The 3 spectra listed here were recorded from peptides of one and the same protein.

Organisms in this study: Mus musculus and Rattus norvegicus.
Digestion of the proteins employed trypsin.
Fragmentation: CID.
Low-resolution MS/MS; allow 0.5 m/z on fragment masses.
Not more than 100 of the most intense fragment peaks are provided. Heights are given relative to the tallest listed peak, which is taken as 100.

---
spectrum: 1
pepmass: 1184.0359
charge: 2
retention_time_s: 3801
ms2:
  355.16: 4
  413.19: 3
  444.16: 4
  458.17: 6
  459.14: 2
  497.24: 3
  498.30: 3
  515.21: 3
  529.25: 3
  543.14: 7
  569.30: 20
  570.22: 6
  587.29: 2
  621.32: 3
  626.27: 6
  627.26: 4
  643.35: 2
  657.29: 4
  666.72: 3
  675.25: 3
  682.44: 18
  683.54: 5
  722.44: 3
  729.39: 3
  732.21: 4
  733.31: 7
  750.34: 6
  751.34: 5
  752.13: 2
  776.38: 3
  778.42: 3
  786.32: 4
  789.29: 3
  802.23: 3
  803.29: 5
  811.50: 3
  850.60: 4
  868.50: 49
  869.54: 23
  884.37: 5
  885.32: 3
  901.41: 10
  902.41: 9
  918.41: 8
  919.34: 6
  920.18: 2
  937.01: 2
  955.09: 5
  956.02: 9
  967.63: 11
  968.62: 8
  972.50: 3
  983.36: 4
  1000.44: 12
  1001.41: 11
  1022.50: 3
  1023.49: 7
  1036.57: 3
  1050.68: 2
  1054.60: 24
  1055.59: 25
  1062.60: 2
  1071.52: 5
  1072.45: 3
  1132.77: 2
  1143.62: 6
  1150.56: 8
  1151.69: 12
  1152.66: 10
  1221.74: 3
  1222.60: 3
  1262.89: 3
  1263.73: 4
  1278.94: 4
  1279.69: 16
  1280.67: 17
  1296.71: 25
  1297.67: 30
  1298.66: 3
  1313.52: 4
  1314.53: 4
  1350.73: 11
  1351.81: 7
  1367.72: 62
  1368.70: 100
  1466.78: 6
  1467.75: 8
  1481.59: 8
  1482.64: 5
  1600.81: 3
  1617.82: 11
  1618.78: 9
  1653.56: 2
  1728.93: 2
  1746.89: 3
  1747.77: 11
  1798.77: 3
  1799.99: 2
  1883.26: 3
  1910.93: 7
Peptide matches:
  DENVYEC[Trioxidation]VAQNSVGEITIHAK, probability 0.90
Fragment annotation: 355.16 = y3; 458.17 = b4; 569.30 = y5; 570.22 = y5 iso1; 621.32 = b5; 682.44 = y6; 683.54 = y6 iso1; 732.21 = b6-H2O; 733.31 = b6-NH3; 750.34 = b6; 811.50 = y7; 868.50 = y8; 869.54 = y8 iso1; 884.37 = b7-NH3; 885.32 = b7-NH3 iso1; 901.41 = b7; 967.63 = y9; 968.62 = y9 iso1; 983.36 = b8-NH3; 1000.44 = b8; 1036.57 = y10-H2O; 1054.60 = y10; 1071.52 = b9; 1072.45 = b9 iso1; 1150.56 = y11-H2O; 1151.69 = y11-NH3; 1152.66 = y11-NH3 iso1; 1279.69 = y12-NH3; 1296.71 = y12; 1313.52 = b11; 1350.73 = y13-NH3; 1351.81 = y13-NH3 iso1; 1367.72 = y13; 1466.78 = y14; 1481.59 = b13-H2O; 1600.81 = y15-NH3; 1617.82 = y15; 1618.78 = y15 iso1; 1728.93 = y16-H2O; 1746.89 = y16; 1798.77 = b16

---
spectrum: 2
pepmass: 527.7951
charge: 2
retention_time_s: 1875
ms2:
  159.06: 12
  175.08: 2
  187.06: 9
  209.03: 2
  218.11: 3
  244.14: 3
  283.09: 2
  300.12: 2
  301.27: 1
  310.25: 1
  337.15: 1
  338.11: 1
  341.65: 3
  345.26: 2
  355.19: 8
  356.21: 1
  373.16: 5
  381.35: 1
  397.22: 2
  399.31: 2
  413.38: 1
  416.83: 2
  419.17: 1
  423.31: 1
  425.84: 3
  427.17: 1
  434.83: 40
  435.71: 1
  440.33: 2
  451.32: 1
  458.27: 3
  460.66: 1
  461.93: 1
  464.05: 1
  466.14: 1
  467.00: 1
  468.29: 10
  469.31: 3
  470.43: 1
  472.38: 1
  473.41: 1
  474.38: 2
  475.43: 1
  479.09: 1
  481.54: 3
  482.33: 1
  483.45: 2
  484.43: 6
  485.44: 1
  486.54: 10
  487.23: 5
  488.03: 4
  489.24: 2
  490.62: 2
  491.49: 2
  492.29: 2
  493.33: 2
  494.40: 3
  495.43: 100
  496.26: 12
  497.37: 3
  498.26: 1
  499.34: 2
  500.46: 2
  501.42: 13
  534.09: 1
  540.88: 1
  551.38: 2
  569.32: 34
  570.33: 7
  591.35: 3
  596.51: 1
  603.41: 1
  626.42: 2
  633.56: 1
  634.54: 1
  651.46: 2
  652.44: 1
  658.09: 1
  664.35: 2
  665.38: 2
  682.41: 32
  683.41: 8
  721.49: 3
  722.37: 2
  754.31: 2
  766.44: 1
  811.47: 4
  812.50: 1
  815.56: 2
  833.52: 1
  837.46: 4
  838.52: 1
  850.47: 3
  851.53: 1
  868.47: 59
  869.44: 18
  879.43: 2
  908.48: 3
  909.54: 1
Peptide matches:
  SVGEITIHAK, probability 0.99
Fragment annotation: 159.06 = a2; 187.06 = b2; 218.11 = y2; 244.14 = b3; 345.26 = a4; 355.19 = y3 or b4-H2O; 373.16 = b4; 434.83 = y8++; 458.27 = a5; 468.29 = y4; 469.31 = y4 iso1; 484.43 = y9++; 551.38 = y5-H2O; 569.32 = y5; 570.33 = y5 iso1; 664.35 = y6-H2O; 682.41 = y6; 683.41 = y6 iso1; 811.47 = y7; 812.50 = y7 iso1; 837.46 = b8; 838.52 = b8 iso1; 850.47 = y8-H2O; 851.53 = y8-H2O iso1; 868.47 = y8; 869.44 = y8 iso1; 908.48 = b9; 909.54 = b9 iso1

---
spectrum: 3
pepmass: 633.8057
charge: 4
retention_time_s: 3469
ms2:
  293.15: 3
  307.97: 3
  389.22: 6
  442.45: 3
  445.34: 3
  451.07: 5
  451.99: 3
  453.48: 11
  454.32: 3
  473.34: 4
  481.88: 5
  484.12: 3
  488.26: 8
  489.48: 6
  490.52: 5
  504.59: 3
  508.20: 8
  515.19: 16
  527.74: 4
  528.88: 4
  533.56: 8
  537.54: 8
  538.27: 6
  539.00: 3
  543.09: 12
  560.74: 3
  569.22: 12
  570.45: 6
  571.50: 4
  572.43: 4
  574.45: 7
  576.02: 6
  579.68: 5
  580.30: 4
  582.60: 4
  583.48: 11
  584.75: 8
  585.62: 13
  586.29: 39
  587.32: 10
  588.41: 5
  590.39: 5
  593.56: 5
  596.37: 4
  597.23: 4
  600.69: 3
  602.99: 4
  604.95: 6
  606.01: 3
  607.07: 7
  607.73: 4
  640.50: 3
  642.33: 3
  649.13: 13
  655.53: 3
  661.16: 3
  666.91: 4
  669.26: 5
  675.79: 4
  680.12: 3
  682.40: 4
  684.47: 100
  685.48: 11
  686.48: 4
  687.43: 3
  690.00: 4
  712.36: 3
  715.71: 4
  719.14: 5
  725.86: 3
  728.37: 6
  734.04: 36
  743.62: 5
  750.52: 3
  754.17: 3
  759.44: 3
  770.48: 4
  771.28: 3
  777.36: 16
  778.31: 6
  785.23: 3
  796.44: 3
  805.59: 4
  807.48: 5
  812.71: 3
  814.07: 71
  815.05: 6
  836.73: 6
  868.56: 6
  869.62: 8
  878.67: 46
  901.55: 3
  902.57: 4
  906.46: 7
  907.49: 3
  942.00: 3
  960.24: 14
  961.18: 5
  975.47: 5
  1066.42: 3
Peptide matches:
  RDENVYEC[Carbamidomethyl]VAQNSVGEITIHAK, probability 0.99
Fragment annotation: 515.19 = b4; 543.09 = y15+++; 569.22 = y5; 583.48 = b9++; 586.29 = y16+++; 649.13 = y12++; 682.40 = y6; 684.47 = y13++; 734.04 = y14++; 777.36 = b6; 778.31 = b6 iso1; 814.07 = y15++; 868.56 = y8; 869.62 = y16-H2O++; 878.67 = y16++; 906.46 = b7; 907.49 = b7 iso1; 960.24 = y17++

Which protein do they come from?
Receptor-type tyrosine-protein phosphatase S (Ptprs, B0V2N1, Mus musculus).